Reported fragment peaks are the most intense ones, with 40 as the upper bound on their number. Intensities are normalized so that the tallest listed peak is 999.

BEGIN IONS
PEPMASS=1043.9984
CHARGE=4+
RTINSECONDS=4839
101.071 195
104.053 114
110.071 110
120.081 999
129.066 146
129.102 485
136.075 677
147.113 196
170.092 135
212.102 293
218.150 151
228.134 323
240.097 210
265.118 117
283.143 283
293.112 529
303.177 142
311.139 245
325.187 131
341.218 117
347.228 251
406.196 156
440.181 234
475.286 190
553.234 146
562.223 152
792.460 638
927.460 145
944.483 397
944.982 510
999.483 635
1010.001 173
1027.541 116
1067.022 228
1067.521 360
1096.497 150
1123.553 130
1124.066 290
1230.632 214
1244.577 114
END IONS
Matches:
* ADNNFNKEQQNAFYEILNMPNLNEEQRN(deam)GFIQSLK isolated at M+1 | 40%
* ADNNFNKEQQN(deam)AFYEILNMPNLNEEQRN(deam)GFIQSLK | 10%
* ADNNFN(deam)KEQQNAFYEILNMPNLNEEQRN(deam)GFIQSLK | 5%
* ADNNFNKEQQNAFYEILN(deam)MPNLNEEQRN(deam)GFIQSLK | 5%
Neutral mass: 4171.964 Da (M+1 peak)
Annotation for the first candidate:
101.071	Imm-Q
104.053	Imm-M
120.081	Imm-F
129.102	y1-H2O
136.075	Imm-Y
147.113	y1
325.187	internal PNL
341.218	internal ILN
347.228	y3
406.196	internal YEI
440.181	internal FYE
475.286	y4
562.223	b5
792.460	y7
944.483	y16^2
944.982	y16^2 13C
1010.001	y17^2
1067.022	y18^2
1067.521	y18^2 13C
1123.553	y19^2

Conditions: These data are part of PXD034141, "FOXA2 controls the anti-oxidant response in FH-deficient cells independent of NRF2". The sample comes from Mus musculus. Recorded for this sample: strain: Fh1-/- clone 1 cell line; material: cells; genotype: Fh1 knockout; treatment: normal IgG pull-down; time: 48 hours culture; extract: RIME immunoprecipitation, on-bead tryptic digest. The sample was digested using trypsin. Note that the data were acquired on Q Exactive HF with HCD fragmentation.